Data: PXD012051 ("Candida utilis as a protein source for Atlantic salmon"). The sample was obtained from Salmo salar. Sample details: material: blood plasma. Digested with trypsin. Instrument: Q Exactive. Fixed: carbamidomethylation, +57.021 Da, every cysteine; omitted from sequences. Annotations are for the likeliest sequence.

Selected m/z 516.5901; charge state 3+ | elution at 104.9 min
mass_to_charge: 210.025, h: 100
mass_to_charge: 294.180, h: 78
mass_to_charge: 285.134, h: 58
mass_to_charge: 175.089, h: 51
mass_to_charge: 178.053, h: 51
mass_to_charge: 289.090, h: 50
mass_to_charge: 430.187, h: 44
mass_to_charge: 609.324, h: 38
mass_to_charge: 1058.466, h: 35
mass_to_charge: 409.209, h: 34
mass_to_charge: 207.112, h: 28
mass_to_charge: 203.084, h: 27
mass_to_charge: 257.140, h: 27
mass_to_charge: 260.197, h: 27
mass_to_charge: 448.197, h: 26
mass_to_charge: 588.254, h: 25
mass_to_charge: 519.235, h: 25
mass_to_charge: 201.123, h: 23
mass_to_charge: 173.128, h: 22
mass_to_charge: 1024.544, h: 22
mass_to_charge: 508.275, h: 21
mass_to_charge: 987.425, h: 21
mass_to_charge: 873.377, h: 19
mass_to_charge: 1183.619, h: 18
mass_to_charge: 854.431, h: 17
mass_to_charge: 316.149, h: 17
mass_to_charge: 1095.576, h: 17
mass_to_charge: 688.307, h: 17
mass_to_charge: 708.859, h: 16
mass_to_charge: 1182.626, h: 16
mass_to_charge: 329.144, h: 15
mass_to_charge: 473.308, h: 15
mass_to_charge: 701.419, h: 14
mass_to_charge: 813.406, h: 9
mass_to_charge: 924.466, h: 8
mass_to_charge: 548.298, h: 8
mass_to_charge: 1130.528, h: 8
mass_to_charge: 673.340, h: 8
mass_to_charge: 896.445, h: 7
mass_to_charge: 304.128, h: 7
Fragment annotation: 175.089 is a2, 203.084 is b2, 260.197 is y2, 473.308 is y4, 548.298 is y10(2+), 673.340 is y12(2+), 708.859 is y13(2+), 854.431 is y7, 1024.544 is y9, 1095.576 is y10, 1182.626 is y11, 1183.619 is y11 13C
Peptide matches:
1. MAYSAGLMIDNVLK, carrying a sodium ion in place of a proton (+21.982 Da) at an undetermined site (good)